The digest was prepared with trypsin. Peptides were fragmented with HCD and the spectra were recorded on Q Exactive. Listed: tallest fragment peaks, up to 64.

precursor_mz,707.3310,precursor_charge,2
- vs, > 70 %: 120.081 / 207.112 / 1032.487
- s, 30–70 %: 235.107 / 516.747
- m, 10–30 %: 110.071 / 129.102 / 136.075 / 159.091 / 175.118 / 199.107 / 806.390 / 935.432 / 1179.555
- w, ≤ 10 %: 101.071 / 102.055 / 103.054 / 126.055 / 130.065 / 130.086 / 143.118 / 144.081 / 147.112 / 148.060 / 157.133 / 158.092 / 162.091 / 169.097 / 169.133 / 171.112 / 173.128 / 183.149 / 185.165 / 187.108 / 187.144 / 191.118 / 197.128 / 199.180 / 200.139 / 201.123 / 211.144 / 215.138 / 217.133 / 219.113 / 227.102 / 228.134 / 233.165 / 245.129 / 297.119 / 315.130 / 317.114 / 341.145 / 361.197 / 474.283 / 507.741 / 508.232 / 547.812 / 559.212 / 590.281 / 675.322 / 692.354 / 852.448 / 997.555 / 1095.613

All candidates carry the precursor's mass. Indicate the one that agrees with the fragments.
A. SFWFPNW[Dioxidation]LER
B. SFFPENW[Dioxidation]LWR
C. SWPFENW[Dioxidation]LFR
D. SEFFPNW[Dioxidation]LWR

B (SFFPENW[Dioxidation]LWR). Matched b and y ions by option: 4 for A, 11 for B, 1 for C and 5 for D.

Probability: 0.90
Marked peaks:
- immonium F, 120.081
- a2, 207.112
- y7, 1032.487
- y7^2+, 516.747
- b2, 235.107
- y5, 806.390
- y1, 175.118
- y6, 935.432
- immonium W, 159.091
- y8, 1179.555
- int PE-CO, 199.107
- int PE, 227.102
- y4-NH3, 675.322
- y8^2+, 590.281
- y2, 361.197
- immonium E, 102.055
- y4, 692.354
- int FP-CO, 217.133
- int FP, 245.129
- y3, 474.283
- int PENW[Dioxidation], 559.212
- y7-NH3^2+, 508.232
- int PEN, 341.145
- y1-NH3, 158.092
- y7-H2O^2+, 507.741